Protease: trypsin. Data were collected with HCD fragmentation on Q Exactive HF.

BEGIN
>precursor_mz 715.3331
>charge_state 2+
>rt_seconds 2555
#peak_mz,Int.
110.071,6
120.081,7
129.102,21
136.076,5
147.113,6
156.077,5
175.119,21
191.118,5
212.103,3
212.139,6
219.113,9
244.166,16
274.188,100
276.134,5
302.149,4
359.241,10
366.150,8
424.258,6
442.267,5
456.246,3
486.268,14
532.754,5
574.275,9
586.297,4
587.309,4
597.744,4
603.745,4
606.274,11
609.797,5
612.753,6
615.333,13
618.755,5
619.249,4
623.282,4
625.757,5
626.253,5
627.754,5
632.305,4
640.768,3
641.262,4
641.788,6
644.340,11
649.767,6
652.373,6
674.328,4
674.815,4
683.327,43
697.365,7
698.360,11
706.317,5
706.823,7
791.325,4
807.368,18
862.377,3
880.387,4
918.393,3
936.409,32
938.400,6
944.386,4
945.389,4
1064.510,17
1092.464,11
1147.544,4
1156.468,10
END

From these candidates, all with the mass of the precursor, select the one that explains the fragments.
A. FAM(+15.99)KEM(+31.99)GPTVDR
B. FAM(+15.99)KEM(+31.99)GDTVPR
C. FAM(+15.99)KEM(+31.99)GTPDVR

FAM(+15.99)KEM(+31.99)GTPDVR, candidate C.

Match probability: 90%
Matched peaks: 120.081 is F immonium; 175.119 is y1; 191.118 is a2; 219.113 is b2; 274.188 is y2; 302.149 is b3-64; 366.150 is b3; 486.268 is y4; 532.754 is y9^2+; 574.275 is y10-64^2+; 587.309 is y5; 606.274 is y10^2+; 609.797 is y11-64^2+; 623.282 is b5; 641.788 is y11^2+; 644.340 is y6; 683.327 is precursor-64^2+; 706.317 is precursor-18^2+; 706.823 is precursor-17^2+; 807.368 is y7; 880.387 is b8-64; 918.393 is y8-18; 936.409 is y8; 944.386 is b8; 945.389 is b8 iso1; 1064.510 is y9; 1092.464 is b10-64; 1147.544 is y10-64; 1156.468 is b10